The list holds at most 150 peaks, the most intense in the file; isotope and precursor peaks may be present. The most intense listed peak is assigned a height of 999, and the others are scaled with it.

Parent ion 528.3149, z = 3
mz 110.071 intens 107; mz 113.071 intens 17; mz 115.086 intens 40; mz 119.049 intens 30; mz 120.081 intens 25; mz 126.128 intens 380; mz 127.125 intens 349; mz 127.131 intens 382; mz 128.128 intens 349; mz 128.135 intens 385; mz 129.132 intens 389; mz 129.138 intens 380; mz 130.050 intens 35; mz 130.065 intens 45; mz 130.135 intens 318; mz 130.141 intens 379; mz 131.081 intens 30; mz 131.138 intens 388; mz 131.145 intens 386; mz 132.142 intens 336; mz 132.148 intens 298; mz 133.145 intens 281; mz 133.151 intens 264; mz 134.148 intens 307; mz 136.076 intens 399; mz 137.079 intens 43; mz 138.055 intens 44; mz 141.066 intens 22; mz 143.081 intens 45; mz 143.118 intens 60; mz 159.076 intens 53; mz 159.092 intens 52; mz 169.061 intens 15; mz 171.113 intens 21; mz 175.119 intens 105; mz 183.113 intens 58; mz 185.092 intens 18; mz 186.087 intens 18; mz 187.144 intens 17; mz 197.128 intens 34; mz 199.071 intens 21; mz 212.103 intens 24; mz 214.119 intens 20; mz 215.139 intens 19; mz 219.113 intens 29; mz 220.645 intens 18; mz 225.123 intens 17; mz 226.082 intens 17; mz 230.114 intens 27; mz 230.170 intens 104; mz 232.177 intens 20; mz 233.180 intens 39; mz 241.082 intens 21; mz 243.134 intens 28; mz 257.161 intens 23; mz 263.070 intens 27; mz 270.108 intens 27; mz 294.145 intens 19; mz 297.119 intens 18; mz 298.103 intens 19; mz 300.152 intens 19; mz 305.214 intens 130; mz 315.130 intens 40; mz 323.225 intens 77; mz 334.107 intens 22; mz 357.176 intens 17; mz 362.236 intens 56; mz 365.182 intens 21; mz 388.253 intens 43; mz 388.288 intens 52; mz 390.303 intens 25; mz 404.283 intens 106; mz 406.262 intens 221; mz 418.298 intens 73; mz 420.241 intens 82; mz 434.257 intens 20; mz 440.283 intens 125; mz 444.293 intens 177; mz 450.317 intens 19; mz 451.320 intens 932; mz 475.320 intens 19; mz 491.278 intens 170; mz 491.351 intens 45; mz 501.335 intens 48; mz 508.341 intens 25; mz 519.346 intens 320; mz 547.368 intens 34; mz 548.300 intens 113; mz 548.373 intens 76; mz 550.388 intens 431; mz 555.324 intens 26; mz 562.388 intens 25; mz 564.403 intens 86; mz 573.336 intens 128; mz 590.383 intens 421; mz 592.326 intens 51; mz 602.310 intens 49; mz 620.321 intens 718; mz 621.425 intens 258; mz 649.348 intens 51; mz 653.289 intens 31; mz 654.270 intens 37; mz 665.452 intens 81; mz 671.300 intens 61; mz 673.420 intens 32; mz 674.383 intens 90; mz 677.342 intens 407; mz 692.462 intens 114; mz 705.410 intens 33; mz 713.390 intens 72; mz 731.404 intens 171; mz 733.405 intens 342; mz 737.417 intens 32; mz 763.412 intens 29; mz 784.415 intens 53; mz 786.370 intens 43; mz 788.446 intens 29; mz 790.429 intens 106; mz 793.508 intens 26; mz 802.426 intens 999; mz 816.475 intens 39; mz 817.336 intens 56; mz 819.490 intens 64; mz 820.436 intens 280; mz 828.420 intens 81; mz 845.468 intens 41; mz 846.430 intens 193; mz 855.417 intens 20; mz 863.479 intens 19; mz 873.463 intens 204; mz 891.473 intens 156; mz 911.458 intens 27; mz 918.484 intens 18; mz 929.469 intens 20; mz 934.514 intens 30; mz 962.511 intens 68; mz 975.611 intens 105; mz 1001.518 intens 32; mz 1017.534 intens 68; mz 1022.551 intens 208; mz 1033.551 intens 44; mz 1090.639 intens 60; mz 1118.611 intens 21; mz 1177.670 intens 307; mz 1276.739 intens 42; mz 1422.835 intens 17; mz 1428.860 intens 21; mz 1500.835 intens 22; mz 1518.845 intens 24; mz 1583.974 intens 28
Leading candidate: [+304.2071]-GEELSAAAVK[+304.2071]
Chance of being right: 99%
Modifications: a TMTpro tag on the N-terminus and a TMTpro tag on K10 | Calculated mass: 1581.9223 Da | Backbone bonds with an ion: 9 of 9 | Protein: Low density lipoprotein receptor adapter protein 1 (Ldlrap1, D3ZAR1) | Protein's organism: Rattus norvegicus | Neutral mass: 1581.923 Da
Assignments: 802.426 b5-H2O, 451.320 y1, 620.321 b3, 550.388 y2, 129.132 reporter, 131.138 reporter, 131.145 reporter, 128.135 reporter, 127.131 reporter, 126.128 reporter, 129.138 reporter, 130.141 reporter, 127.125 reporter, 128.128 reporter, 733.405 b4, 132.142 reporter, 130.135 reporter, 134.148 reporter, 132.148 reporter, 133.145 reporter, 820.436 b5, 133.151 reporter, 621.425 y3, 873.463 b6-H2O, 491.278 b2, 891.473 b6, 305.214 tag ion, 692.462 y4, 962.511 b7, 143.118 int AV-CO, 362.236 b1, 159.076 int SA, 592.326 a3, 602.310 b3-H2O, 143.081 int AA, 1033.551 b8, 115.086 int AA-CO, 705.410 a4, 131.081 int SA-CO, 934.514 a7, 243.134 int EL, 230.114 int SAA, 212.103 int SAA-H2O, 141.066 int SA-H2O, 171.113 int AV, 214.119 int AAA, 215.139 int EL-CO, 863.479 a6, 225.123 int EL-H2O

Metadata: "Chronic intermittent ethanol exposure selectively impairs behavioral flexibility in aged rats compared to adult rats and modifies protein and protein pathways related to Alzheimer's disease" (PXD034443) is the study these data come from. Organism(s): Rattus norvegicus. Experimental condition: material: hippocampus; time: young adult (8 weeks old at start); tmt mix: ethanol gavage and water gavage rats; fraction: 21. The protease used was trypsin. Spectrometer: Q Exactive HF.